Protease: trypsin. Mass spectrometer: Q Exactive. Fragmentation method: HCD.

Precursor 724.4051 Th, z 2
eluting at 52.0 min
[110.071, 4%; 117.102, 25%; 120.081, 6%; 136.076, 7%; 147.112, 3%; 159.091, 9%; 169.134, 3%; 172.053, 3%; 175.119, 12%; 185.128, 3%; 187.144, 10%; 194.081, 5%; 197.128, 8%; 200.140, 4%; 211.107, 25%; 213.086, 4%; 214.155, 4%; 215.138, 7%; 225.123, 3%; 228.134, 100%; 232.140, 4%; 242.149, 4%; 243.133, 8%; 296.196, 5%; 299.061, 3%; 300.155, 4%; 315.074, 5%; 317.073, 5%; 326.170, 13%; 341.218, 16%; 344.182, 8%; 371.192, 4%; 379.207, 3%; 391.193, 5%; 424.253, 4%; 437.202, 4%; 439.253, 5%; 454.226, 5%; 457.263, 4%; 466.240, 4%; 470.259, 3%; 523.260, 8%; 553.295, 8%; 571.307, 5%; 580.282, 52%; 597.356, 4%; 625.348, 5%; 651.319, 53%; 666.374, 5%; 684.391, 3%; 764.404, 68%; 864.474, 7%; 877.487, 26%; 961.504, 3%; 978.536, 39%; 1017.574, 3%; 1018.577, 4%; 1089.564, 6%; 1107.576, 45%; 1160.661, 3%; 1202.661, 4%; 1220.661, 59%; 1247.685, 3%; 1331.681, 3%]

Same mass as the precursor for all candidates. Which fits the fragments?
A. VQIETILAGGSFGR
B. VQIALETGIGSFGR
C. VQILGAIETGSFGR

A, that is, VQIETILAGGSFGR. Looking at matched b and y ions, we get 17 for A, 9 for B and 9 for C.

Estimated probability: 90%
Fragment ions: y1 at 175.119; y2 at 232.140; y3 at 379.207; y4 at 466.240; y5 at 523.260; y6 at 580.282; y7 at 651.319; y8 at 764.404; y9 at 877.487; y10 at 978.536; y11 at 1107.576; y12 at 1220.661; b2 at 228.134; b3 at 341.218; b4 at 470.259; b5 at 571.307; b6 at 684.391; y10-17 at 961.504; y11-18 at 1089.564; y13-17 at 1331.681; b2-17 at 211.107; b5-18 at 553.295; a2 at 200.140; internal LA at 185.128; internal TI-28 at 187.144; internal TI-18 at 197.128; internal QI-28 at 214.155; internal TI at 215.138; internal IE-18 at 225.123; internal QI at 242.149; internal IE at 243.133; internal IET-18 at 326.170; internal IET at 344.182; internal QIE at 371.192; internal IETI at 457.263; F immonium at 120.081